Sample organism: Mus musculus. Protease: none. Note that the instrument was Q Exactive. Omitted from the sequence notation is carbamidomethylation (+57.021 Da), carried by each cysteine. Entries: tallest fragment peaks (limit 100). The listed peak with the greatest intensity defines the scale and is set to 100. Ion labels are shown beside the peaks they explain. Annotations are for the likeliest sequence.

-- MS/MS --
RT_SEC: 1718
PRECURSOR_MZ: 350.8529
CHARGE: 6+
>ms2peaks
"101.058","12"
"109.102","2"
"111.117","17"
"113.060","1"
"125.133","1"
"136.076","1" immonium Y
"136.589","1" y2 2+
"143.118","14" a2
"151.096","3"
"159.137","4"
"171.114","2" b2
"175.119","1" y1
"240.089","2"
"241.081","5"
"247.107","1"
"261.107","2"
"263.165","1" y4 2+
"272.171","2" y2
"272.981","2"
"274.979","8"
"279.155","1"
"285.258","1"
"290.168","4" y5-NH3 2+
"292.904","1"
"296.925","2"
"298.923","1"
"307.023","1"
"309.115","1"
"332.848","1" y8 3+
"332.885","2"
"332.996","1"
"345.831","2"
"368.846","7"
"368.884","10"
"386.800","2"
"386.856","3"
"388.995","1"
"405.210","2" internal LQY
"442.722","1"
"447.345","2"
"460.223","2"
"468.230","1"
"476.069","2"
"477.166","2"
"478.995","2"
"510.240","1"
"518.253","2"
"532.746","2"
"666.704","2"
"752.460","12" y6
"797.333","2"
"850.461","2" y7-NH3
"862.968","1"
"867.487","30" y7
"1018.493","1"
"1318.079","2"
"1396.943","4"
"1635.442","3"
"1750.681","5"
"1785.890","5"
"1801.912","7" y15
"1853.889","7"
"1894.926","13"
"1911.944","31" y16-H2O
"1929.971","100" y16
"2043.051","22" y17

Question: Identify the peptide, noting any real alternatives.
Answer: GLQYRGRGSEEDRAPRPR
Confidence: 99%

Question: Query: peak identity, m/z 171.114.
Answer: The peak at m/z 171.114 belongs to b2, i.e. the first 2 residues (GL), charge 1+.

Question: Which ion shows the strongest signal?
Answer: The ion y16 accounts for m/z 1929.971: the last 16 residues (QYRGRGSEEDRAPRPR), charge 1+.